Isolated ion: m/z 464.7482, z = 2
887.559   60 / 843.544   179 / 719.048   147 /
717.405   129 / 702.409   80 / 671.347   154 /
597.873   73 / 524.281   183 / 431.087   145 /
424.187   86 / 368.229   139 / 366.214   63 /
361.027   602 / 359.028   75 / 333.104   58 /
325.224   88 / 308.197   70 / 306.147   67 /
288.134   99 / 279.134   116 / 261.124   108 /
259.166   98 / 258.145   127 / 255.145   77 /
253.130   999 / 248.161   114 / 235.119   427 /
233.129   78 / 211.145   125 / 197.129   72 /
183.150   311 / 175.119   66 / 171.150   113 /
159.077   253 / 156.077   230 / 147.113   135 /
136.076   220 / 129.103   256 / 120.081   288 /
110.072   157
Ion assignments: 110.07 (imm. H) | 120.08 (imm. F) | 156.08 (y1+) | 159.08 (b2+) | 235.12 (y2-H2O+) | 253.13 (y2+) | 258.15 (b3+) | 288.13 (internal-FSA-H2O) | 306.15 (internal-FSA) | 366.21 (y3+) | 524.28 (y5+) | 671.35 (y6+)
Sequences that fit:
1) TGVFSALPH (confidence 99%)
Theoretical neutral mass: 927.4814 Da
Mass error: +0.5 ppm
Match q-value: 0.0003
Protein match: Major facilitator superfamily (MFS) profile domain-containing protein (g.13609, A0A1B6ETL8)
Protein positions: 329-337
Observed mass: 927.482 Da
Peptide ends: one end was not made by the enzyme

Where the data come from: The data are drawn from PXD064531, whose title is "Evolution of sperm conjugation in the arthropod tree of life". Experimental condition: organism: Cuerna striata; material: spermatostyles (pooled from several males); extract: SDS-PAGE gel slice, in-gel tryptic digest; fraction: gel slice 4. The sample was digested using trypsin. Mass spectrometer used: Orbitrap Fusion Lumos.